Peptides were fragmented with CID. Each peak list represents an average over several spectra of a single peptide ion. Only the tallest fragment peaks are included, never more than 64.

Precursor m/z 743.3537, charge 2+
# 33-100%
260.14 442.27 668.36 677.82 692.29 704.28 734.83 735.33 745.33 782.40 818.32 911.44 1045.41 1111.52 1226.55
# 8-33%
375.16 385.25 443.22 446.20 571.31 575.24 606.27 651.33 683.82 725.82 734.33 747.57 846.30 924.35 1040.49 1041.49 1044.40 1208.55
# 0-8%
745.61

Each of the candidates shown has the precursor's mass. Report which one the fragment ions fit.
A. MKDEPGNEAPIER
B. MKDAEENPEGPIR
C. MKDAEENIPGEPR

B
Counting the matched b and y ions gives 6 for A, 17 for B and 13 for C.

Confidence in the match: high
Fragment assignments: 260.14 [b2+]; 375.16 [b3+]; 385.25 [y3+]; 442.27 [y4+]; 446.20 [b4+]; 571.31 [y5+]; 575.24 [b5+]; 651.33 [y6-NH3+]; 668.36 [y6+]; 677.82 [y12++]; 704.28 [b6+]; 734.33 [parent-H2O++]; 734.83 [parent-NH3++]; 735.33 [parent-NH3++ iso1]; 782.40 [y7+]; 818.32 [b7+]; 911.44 [y8+]; 1040.49 [y9+]; 1041.49 [y9+ iso1]; 1044.40 [b9+]; 1111.52 [y10+]; 1208.55 [y11-H2O+]; 1226.55 [y11+]